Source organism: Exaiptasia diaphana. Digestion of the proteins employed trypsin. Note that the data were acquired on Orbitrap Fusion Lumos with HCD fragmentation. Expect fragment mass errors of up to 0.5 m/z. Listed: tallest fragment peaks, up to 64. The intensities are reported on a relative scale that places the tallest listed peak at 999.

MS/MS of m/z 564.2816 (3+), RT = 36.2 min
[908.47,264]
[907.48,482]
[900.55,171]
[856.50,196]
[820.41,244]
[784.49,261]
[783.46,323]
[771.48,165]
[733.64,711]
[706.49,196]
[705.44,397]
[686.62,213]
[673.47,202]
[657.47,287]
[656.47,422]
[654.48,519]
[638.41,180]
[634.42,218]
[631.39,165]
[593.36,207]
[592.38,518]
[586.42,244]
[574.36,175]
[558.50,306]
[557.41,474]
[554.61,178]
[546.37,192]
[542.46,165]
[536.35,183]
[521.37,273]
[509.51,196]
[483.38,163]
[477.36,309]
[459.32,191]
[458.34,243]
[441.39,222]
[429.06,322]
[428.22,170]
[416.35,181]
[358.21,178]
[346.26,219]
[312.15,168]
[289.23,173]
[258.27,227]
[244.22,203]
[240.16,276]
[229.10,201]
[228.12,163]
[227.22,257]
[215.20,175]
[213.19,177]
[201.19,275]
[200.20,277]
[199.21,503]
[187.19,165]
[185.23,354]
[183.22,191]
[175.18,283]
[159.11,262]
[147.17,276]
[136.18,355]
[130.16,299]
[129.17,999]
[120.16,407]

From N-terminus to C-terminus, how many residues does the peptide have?
Residues: 15.

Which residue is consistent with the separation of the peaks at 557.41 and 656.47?
Gap of 99.06 observed, consistent with residue mass 99.07 for valine (V).

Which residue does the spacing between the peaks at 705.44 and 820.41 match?
Here the gap is 114.97, a match for aspartate (D) with its residue mass of 115.03.

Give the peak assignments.
  147.17 y1 +K
  346.26 y3 +AQ
  477.36 y4 +M
  592.38 y5 +D
  705.44 y6 +L
  820.41 y7 +D
  907.48 y8 +S
  557.41 b5
  656.47 b6 +V
  673.47 b12²⁺
  129.17 y1-H2O
  258.27 y2-NH3
  574.36 y5-H2O
  183.22 b2-NH3
  638.41 b6-H2O
  593.36 y5+i
  706.49 y6+i
  908.47 y8+i

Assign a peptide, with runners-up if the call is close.
AKLDEVQSDLDMAQK, probability 0.99

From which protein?
Myosin heavy chain (A0A913XA98), residues 1444 to 1458 (other genes whose proteins hold it: 1).

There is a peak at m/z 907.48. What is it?
Ion: y8. m/z: 907.48. Corresponds to the last 8 residues (SDLDMAQK), charge 1+.

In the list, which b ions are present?
b5, b6 and b12.